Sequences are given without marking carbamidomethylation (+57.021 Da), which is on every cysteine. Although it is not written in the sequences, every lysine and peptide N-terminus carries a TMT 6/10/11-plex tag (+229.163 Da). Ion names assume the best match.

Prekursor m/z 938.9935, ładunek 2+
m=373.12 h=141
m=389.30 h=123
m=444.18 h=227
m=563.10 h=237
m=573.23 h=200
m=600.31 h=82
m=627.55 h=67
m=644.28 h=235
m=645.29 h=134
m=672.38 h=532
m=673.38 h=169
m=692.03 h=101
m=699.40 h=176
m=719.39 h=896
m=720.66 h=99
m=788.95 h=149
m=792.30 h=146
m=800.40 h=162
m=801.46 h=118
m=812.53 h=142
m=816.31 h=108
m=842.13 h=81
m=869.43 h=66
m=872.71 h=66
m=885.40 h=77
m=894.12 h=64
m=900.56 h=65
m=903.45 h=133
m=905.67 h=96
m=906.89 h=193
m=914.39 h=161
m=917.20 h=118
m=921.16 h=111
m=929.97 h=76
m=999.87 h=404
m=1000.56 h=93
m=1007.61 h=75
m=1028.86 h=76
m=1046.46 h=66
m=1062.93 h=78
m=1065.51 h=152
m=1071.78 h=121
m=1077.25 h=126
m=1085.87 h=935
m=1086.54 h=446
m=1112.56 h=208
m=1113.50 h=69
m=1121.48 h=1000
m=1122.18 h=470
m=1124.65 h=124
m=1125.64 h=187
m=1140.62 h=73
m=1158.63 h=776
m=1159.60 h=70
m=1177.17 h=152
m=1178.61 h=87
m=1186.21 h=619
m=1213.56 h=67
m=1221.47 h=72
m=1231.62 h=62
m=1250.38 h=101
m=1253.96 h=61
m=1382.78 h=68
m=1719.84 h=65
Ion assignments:
mz,ion
719.39,y7
1065.51,y11
1178.61,y12 +L
788.95,y16^2+
600.31,b4
699.40,b5 +V
812.53,b6 +L
869.43,b7 +G
1158.63,b10 +SSD
816.31,y8-H2O
903.45,y9-H2O
1140.62,b10-H2O
929.97,precursor-H2O^2+
1159.60,b10 M+1
Top hit: AGLEVLGSSDPTTSASR
How sure: 0.90
Close rivals: n/a
PTMs: only the fixed ones
Calculated monoisotopic mass: 1875.9741 Da
Error: -0.9 ppm
Cleavages seen: 6 of 16
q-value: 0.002
From protein: Isoform 3 of Disks large-associated protein 5 (DLGAP5, Q15398-3)
Taxon: Homo sapiens

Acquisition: Source species: Homo sapiens. The sample: fraction: 2. The sample was digested using trypsin. Which instrument and fragmentation? Orbitrap Fusion Lumos and CID. The fragment scans are low resolution (about ±0.5 m/z).